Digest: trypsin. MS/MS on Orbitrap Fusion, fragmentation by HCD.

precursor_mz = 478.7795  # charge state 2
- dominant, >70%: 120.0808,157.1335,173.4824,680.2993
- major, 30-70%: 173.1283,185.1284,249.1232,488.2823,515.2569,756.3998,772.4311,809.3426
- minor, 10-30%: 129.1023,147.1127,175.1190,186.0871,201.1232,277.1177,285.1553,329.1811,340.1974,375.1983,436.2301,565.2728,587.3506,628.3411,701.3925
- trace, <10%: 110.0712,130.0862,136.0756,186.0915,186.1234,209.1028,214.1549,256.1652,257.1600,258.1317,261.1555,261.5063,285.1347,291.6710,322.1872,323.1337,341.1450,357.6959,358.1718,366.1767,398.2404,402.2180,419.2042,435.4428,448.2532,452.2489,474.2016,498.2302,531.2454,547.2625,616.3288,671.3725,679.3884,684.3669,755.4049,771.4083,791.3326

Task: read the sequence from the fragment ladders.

Precursor m/z 478.7795, charge 2+, neutral mass 955.544 Da.

y fragments, read from the C-terminus, starting with one water and one proton (19.018):
y1 147.1127: +128.0949 = K
y2 261.1555: +114.0428 = N
y3 375.1983: +114.0428 = N
y4 488.2823: +113.0840 = L/I
y5 587.3506: +99.0683 = V
y6 701.3925: +114.0419 = N
y7 772.4311: +71.0386 = A
Last y -> MH+ (whole peptide): 184.12 = a gap that could be A + L/I

From a start of one proton (1.007), the b ions read from the N-terminal end:
b2 185.1284: +184.1211 = a gap that could be A + L/I
b3 256.1652: +71.0368 = A

Together the steps give [184.1211 Da]ANVLNNK, with each open stretch written as its mass. Each L may be isoleucine.

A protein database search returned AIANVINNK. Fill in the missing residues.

184.1211 Da is AI, whose residues add up to 184.121.
Peptide mass: 955.545 Da (calculated).

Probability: 99%
Fragment matches: 147.1127 y1; 261.1555 y2; 375.1983 y3; 488.2823 y4; 587.3506 y5; 701.3925 y6; 772.4311 y7; 185.1284 b2; 256.1652 b3; 129.1023 y1-H2O; 130.0862 y1-NH3; 358.1718 y3-NH3; 684.3669 y6-NH3; 755.4049 y7-NH3; 452.2489 b5-NH3; 157.1335 a2; 285.1553 internal ANV; 398.2404 internal IANV
Likely also present: FEDENFR (2+, m/z 478.71): 175.1190 y1; 277.1177 b2; 322.1872 y2; 436.2301 y3; 565.2728 y4; 680.2993 y5; 809.3426 y6